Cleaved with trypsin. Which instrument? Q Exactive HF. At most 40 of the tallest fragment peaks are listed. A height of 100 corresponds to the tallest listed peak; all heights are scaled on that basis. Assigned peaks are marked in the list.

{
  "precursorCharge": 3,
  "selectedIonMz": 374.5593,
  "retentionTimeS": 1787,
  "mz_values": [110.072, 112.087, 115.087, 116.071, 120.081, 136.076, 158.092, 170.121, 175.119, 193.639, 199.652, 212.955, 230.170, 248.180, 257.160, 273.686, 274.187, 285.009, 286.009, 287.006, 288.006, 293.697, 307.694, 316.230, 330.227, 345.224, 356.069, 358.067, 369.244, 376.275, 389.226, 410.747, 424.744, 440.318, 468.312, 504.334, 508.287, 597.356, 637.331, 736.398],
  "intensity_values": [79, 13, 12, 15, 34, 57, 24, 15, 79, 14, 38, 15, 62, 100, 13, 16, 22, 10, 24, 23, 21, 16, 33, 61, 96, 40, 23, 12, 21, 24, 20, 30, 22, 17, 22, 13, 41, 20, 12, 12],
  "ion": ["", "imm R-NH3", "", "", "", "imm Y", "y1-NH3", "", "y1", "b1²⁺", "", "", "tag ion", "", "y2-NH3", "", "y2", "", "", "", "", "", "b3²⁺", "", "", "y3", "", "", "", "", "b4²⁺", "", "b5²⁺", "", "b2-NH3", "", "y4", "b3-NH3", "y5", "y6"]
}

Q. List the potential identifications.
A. (tmt)-RVEYAVR (prob. 0.99)

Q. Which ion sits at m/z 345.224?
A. The peak at m/z 345.224 is assigned to y3, which represents the last 3 residues (AVR), charge 1+.

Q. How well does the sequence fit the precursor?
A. By calculation the m/z is 374.5591, which means an error of +0.4 ppm.

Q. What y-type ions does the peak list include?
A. y1, y2, y3, y4, y5 and y6.